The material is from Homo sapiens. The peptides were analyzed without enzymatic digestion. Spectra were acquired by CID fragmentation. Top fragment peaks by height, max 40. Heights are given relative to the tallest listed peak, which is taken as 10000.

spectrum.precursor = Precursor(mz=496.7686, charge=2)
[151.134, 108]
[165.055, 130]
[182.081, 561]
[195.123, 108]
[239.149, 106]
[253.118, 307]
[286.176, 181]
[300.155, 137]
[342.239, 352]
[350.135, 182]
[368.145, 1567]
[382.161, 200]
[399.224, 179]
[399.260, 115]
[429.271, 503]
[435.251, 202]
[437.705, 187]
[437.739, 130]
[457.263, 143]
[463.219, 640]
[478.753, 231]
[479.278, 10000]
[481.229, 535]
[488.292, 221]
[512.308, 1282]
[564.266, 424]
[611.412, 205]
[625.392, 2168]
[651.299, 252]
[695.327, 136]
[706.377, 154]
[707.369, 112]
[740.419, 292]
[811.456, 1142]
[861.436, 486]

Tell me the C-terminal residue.
Residue: tyrosine (Y).

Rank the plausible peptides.
IAIDVIDAY, probability 95%

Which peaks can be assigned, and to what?
y_1 at 182.081, y_2 at 253.118, y_3 at 368.145, y_4 at 481.229, y_6 at 695.327, b_5 at 512.308, b_6 at 625.392, b_7 at 740.419, b_8 at 811.456, y_3-H2O at 350.135, y_4-H2O at 463.219, y_8-H2O at 861.436, internal AID at 300.155, internal AIDV at 399.224
Looks chimeric with: FLDSTSPLL (2+, m/z 496.77): y_3 at 342.239, y_4 at 429.271, b_5 at 564.266, b_6 at 651.299